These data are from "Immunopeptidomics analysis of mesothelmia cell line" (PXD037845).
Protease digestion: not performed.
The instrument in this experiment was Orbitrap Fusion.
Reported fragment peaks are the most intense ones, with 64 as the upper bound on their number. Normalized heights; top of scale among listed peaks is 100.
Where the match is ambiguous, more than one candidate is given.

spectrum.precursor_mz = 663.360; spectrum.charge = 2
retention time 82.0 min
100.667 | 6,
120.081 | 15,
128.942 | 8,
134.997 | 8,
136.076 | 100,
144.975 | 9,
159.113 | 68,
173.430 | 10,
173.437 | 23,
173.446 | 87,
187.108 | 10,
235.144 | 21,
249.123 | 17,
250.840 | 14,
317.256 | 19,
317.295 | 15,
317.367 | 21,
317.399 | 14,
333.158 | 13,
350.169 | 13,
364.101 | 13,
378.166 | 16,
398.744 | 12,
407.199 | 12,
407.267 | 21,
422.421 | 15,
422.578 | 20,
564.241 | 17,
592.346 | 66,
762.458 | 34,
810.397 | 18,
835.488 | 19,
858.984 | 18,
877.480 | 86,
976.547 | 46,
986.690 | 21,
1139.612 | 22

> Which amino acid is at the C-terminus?
Residue: lysine (K).

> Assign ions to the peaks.
136.076: immonium Y
877.480: y8
159.113: a2
592.346: y5
976.547: y9
762.458: y7
1139.612: y10
407.267: y3
378.166: YVD internal
120.081: immonium F
333.158: GQF internal
350.169: b3
187.108: b2

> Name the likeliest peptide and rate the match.
SVYVDAVGQFLK
Certainty: 0.99
Not ruled out: none

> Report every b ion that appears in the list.
b2 and b3.

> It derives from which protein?
Centrosomal protein of 104 kDa (CEP104, O60308), residues 115 to 126.

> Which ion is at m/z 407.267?
What appears at m/z 407.267 is y3, namely the last 3 residues (FLK), charge 1+.

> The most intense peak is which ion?
That peak, m/z 136.076, is immonium Y: the immonium ion of tyrosine.